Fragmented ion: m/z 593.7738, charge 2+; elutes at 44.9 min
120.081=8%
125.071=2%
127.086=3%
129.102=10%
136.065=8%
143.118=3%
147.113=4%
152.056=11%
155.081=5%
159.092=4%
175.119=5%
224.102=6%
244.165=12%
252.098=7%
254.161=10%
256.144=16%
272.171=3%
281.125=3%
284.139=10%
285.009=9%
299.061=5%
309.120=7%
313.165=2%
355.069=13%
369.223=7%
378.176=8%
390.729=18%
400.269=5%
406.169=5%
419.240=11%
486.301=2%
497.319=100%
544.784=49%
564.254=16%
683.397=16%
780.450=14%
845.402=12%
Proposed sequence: [-17.0265]-QS[+79.9663]AGPWPRPK 99%
Mods: cyclisation to pyroglutamate on the N-terminus and phosphorylation on S2 | Formula: C51H76N15O16P | Monoisotopic mass: 1185.5332 Da | Bonds covered: 7 of 9 | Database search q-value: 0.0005 | Source protein: RAS protein activator like-3 (RASAL3, Q86YV0) | Stretches of unproven order: Q1-A3
Fragment assignments:
mz,ion
147.113,y1
244.165,y2
400.269,y3
497.319,y4
683.397,y5
780.450,y6
390.729,y6++
419.240,y7++
129.102,y1-H2O
252.098,b3-H3PO4
309.120,b4-H3PO4
406.169,b5-H3PO4
845.402,b8-H3PO4
544.784,parent-H3PO4++
127.086,internal GP-CO
155.081,internal GP
254.161,internal PR
256.144,internal PW-CO
284.139,internal PW
159.092,imm W

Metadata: The sample derives from Homo sapiens. Conditions of this sample: material: cancer cell line. Digestion: trypsin. The instrument was Q Exactive Plus.